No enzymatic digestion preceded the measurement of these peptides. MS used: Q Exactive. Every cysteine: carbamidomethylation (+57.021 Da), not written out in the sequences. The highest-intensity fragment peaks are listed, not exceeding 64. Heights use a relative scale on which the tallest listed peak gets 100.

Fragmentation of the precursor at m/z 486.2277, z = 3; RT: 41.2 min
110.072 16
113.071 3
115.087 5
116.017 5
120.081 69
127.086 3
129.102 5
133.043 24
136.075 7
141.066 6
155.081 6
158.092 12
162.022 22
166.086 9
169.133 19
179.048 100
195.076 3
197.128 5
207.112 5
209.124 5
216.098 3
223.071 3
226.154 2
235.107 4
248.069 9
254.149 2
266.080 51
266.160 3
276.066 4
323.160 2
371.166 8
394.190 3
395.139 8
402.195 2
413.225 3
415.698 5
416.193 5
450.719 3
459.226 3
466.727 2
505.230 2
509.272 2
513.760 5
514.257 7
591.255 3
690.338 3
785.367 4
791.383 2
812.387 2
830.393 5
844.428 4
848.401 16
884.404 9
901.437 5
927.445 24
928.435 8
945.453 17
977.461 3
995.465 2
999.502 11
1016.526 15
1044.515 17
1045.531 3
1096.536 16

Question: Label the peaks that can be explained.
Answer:
- 179.048: y1+
- 266.080: y2+
- 266.160: b2+
- 413.225: b3+
- 690.338: b5+
- 791.383: b6+
- 848.401: b7+
- 945.453: b8+
- 1044.515: b9+
- 248.069: y2-H2O+
- 395.139: y3-H2O+
- 591.255: y5-H2O+
- 830.393: b7-H2O+
- 415.698: b7-H2O++
- 416.193: b7-NH3++
- 927.445: b8-H2O+
- 928.435: b8-NH3+
- 513.760: b9-H2O++
- 514.257: b9-NH3++
- 1016.526: a9+
- 127.086: int GP-CO
- 155.081: int GP
- 169.133: int PV-CO
- 197.128: int PV
- 207.112: int FS-CO
- 216.098: int NT
- 235.107: int FS
- 254.149: int GPV
- 110.072: imm H
- 120.081: imm F
- 133.043: imm C(cam)
- 136.075: imm Y

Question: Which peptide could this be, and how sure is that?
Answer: HKFYNTGPVFSC [99%]

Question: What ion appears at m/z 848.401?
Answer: You are looking at b7+ at m/z 848.401, which corresponds to the first 7 residues (HKFYNTG), charge 1+.

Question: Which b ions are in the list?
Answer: b2, b3, b5, b6, b7, b8 and b9.

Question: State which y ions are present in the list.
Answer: y1 and y2.